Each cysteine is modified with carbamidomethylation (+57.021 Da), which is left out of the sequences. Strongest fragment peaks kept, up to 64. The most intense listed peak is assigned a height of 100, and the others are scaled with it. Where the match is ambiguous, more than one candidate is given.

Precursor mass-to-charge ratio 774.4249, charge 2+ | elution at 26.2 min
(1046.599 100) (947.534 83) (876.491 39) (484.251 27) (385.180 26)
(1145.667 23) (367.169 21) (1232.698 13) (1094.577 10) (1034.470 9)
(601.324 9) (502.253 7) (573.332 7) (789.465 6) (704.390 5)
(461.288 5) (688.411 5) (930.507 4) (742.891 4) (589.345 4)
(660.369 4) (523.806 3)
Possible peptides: no reliable match

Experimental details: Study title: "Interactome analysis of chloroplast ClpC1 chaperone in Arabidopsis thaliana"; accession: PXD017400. Material from Arabidopsis thaliana was analysed. Strep-Tactin XT affinity purification, SDS-PAGE, 6 gel slices per lane, in-gel trypsin digestion, nanoLC C18 100 min gradient, Q Exactive data-dependent MS/MS. Experimental condition: material: rosette leaf, StrepTactin affinity eluate. The protease used was trypsin. The experiment used Q Exactive as its mass spectrometer.